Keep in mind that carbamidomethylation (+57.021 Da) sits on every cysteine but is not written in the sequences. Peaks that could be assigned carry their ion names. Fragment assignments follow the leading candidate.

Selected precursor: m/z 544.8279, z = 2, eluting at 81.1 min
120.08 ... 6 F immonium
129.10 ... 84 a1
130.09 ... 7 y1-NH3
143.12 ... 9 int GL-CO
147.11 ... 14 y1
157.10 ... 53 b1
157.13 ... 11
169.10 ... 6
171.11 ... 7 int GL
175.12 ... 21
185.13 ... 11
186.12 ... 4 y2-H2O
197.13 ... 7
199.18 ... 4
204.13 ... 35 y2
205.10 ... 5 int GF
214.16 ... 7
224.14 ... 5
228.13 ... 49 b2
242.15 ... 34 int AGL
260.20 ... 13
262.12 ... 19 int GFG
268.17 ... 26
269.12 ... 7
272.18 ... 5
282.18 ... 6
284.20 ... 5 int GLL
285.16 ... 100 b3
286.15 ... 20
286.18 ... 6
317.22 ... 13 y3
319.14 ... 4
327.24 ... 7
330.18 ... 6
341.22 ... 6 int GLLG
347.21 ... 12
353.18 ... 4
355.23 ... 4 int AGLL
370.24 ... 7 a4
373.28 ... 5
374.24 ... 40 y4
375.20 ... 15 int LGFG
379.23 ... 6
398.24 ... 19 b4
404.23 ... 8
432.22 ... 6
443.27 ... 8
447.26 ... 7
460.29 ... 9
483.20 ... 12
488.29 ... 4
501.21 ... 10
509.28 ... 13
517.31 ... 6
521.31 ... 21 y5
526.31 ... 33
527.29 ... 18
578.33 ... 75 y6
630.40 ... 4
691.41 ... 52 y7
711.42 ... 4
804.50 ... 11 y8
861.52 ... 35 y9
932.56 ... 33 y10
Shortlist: {"[Carbamyl]-LAGLLGFGLGK": 0.99}
PTMs: carbamylation on the N-terminus | Precursor error: +2.1 ppm | Source protein: OCIA domain-containing protein 2 (OCIAD2, Q56VL3) | Position in protein: 89-99 | Taxon: Homo sapiens | Order not shown by the fragments: none

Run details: Sample source (organism): Homo sapiens. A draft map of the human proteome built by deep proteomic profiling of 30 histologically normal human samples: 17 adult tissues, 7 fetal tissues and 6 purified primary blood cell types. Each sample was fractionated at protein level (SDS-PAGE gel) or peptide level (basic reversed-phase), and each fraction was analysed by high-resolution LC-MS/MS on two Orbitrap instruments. Conditions of this sample: clinical group: histologically normal; time: adult; material: CD4+ T cells; extract: basic reversed-phase peptide fractionation; method: basic reversed-phase fractionation, LTQ Orbitrap Elite; fraction: 04. Fragmentation mode: HCD.